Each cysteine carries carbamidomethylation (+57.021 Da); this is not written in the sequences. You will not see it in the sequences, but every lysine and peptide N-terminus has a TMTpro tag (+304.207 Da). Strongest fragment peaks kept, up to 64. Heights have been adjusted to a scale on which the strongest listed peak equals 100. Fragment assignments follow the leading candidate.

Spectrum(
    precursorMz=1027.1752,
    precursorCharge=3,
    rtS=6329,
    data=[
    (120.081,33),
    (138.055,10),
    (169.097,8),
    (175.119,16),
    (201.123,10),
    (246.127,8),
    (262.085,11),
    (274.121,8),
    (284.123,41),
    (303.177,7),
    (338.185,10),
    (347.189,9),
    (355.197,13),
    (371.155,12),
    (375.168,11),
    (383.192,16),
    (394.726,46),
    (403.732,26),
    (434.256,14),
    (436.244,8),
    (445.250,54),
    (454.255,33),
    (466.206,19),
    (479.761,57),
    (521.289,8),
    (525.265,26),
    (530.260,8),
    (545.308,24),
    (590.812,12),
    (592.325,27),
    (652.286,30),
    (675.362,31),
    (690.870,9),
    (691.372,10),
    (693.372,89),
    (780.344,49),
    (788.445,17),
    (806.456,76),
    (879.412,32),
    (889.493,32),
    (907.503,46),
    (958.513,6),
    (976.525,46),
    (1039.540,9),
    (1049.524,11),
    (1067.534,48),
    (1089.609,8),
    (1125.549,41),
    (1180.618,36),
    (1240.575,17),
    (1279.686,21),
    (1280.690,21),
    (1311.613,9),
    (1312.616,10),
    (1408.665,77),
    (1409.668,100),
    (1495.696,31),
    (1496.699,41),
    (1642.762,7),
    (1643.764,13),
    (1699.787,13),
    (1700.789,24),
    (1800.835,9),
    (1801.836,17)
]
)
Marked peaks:
y(1) +R	175.119
y(2) +Q	303.177
y(3) +M(diox)	466.206
y(4) +W	652.286
y(5) +Q	780.344
y(6) +V	879.412
y(8) +VF	1125.549
y(9) +D	1240.575
y(10) +A	1311.613
y(11) +P	1408.665
y(12) +S	1495.696
y(13) +F	1642.762
y(14) +G	1699.787
y(15) +T	1800.835
b(1) +E	434.256
b(2) +S	521.289
b(3) +A	592.325
b(4) +T	693.372
b(5) +I	806.456
b(6) +T	907.503
b(7) +C	1067.534
b(8) +L	1180.618
b(9) +V	1279.686
b(4)-H2O	675.362
b(5)-H2O	788.445
b(6)-H2O	889.493
b(7)-H2O	1049.524
a(7)	1039.540
internal-PA	169.097
internal-VT	201.123
internal-CL-CO	246.127
internal-TC	262.085
internal-CL	274.121
internal-PAD	284.123
internal-SPAD	371.155
internal-ITC	375.168
internal-PADV	383.192
internal-PADVF	530.260
imm(F)	120.081
b(9) isotope	1280.690
y(10) isotope	1312.616
y(11) isotope	1409.668
y(12) isotope	1496.699
y(13) isotope	1643.764
y(14) isotope	1700.789
y(15) isotope	1801.836
Sequences that fit:
1. ESATITCLVTGFSPADVFVQWM(diox)QR [0.85]
Modifications: dioxidation on M22
Monoisotopic mass: 3078.5115 Da
Precursor error: -2.5 ppm
Bonds covered: 22 of 23
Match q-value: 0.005
Precursor neutral mass: 3078.504 Da
Residues the ladder does not order: V17-F18

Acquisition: The sample derives from Homo sapiens. The proteins underwent trypsin digestion. Spectra from Orbitrap Exploris 480, fragmentation method HCD.